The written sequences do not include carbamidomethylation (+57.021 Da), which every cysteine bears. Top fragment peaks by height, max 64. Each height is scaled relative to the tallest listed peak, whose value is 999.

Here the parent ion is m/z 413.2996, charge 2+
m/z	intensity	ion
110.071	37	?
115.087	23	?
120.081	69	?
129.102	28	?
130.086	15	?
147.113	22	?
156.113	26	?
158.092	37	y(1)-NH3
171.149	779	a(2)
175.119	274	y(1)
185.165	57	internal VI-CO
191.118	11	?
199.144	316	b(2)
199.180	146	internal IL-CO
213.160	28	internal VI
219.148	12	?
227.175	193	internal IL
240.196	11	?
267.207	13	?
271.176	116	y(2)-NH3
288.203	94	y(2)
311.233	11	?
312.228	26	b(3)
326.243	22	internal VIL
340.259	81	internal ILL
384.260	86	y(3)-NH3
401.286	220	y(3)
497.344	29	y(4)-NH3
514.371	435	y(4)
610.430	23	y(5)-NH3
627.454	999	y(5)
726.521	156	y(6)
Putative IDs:
1) VVILLLR: 35%
2) VVIILLR: 30%
3) VVLLLLR: 30%
I/L variants: identical fragment masses.
Measured neutral mass: 824.585 Da

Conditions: The study's record names Spodoptera frugiperda and Trichoplusia ni. Sample conditions: strain: Sf21; material: cells; extract: tryptic peptides, high pH reversed-phase prefractionated; method: MaxQuant Andromeda peak list, HCD FTMS. Proteolysis was carried out with trypsin. Fragments with a clear isotope pattern were recalculated as singly charged ions.